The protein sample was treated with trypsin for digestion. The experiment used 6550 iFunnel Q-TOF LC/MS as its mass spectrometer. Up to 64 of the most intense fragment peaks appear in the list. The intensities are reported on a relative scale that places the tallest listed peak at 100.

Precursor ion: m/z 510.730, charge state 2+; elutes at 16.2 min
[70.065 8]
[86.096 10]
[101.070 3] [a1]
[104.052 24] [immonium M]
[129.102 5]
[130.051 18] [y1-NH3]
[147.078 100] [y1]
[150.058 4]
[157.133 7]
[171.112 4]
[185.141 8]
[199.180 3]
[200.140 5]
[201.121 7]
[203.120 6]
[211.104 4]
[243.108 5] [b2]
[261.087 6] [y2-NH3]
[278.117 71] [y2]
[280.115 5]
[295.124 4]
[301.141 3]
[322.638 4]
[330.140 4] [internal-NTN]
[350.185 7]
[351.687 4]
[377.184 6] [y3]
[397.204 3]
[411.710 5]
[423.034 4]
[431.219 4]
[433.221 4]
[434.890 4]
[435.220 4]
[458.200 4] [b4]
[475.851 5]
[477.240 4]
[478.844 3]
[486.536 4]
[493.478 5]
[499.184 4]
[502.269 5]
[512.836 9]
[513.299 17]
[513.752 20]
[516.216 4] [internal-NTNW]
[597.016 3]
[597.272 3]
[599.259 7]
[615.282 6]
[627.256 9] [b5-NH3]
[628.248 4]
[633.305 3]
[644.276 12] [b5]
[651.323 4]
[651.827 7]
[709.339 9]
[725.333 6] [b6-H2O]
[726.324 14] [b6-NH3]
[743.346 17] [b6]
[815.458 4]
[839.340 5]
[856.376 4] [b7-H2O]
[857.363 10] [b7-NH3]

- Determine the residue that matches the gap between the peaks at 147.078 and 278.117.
  Observed 131.039, residue mass 131.040, matched to methionine (M).

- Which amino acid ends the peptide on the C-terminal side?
  Glutamine (Q)

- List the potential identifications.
  QNTNWVMQ, 98%

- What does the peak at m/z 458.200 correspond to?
  Peak at m/z 458.200, assigned b4: the first 4 residues (QNTN), charge 1+.

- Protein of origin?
  Methanol dehydrogenase, large subunit (mxaF, G4SV13), residues 39 to 46.

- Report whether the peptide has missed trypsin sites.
  No missed sites.

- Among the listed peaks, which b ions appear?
  b2, b4, b5 and b6.